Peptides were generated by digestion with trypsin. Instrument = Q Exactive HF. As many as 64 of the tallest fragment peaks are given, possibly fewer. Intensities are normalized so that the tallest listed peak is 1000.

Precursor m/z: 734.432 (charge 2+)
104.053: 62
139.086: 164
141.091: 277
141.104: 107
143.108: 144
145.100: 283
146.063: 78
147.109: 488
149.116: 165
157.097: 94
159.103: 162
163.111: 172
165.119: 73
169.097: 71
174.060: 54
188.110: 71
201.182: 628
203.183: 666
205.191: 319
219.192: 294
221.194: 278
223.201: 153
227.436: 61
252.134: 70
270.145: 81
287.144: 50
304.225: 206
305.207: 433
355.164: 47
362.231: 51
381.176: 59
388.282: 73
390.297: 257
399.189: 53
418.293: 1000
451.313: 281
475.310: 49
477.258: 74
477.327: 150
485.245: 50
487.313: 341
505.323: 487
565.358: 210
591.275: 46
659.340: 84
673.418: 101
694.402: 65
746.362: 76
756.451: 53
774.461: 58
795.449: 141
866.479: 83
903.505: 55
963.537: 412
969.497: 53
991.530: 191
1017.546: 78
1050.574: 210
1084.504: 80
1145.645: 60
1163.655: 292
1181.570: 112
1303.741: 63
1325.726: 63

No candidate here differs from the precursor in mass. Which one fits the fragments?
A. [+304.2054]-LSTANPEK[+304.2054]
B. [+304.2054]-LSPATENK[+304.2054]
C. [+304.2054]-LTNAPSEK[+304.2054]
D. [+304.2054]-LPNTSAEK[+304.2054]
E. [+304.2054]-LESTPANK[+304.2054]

Answer: B
Counting the matched b and y ions gives 6 for A, 13 for B, 4 for C, 5 for D and 6 for E.

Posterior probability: 0.99
Peaks accounted for: 451.313 y1, 565.358 y2, 694.402 y3, 795.449 y4, 866.479 y5, 963.537 y6, 1050.574 y7, 418.293 b1, 505.323 b2, 673.418 b4, 774.461 b5, 903.505 b6, 1017.546 b7, 487.313 b2-H2O, 756.451 b5-H2O, 390.297 a1, 477.327 a2, 252.134 internal PAT-H2O, 270.145 internal PAT